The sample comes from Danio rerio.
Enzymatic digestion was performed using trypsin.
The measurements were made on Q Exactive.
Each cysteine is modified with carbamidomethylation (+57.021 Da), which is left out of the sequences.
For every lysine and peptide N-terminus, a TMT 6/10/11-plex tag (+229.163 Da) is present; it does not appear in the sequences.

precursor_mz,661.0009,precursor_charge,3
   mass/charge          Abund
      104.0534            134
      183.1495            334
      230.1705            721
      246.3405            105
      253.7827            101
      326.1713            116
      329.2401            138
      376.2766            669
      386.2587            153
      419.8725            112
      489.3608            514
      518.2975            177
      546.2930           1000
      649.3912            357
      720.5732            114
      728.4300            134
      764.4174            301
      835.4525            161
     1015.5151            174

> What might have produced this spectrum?
VGCPIDSGMADCLK (confident, 99%)

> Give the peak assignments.
546.2930: b3
230.1705: tag ion
376.2766: y1
489.3608: y2
649.3912: y3
764.4174: y4
518.2975: a3
1015.5151: b8
835.4525: y5
386.2587: b2
329.2401: b1
104.0534: Imm-M
326.1713: internal PID

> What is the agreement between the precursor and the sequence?
With a calculated m/z of 661.0034, the error comes to -3.8 ppm.

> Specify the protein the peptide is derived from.
Carboxylic ester hydrolase (cel.1, Q7SXC0), residues 261 to 274.

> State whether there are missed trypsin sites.
No missed sites.